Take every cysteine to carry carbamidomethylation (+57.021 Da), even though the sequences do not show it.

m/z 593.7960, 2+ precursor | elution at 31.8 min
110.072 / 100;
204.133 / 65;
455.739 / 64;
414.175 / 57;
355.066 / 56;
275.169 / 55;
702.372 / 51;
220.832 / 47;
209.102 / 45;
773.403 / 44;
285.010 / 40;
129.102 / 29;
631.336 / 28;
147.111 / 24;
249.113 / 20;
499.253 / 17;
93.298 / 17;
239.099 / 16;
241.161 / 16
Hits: {"FEHAAAGVEAGK": "high, 99%"}
PTMs: none; Theoretical neutral mass: 1185.5778 Da; Precursor mass error: -0.3 ppm; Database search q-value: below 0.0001; Observed mass: 1185.577 Da; Stretches of unproven order: F1-E2, A6-E9
Labelled peaks: immonium H = 110.072, y2 = 204.133, y10++ = 455.739, b3 = 414.175, y3 = 275.169, y8 = 702.372, int(HA) = 209.102, y9 = 773.403, y1-H2O = 129.102, y7 = 631.336, y1 = 147.111

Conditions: Organisms in this study: Streptococcus pneumoniae TIGR4 and Streptococcus pneumoniae D39. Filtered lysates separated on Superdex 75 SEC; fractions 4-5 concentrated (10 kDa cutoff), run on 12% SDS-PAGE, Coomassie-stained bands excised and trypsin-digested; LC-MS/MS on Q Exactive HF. Conditions of this sample: strain: D39; genotype: wild type; material: cell lysate; extract: size-exclusion fractions 4-5, >10 kDa, SDS-PAGE band. Digestion was done with trypsin. Data were collected on Q Exactive HF.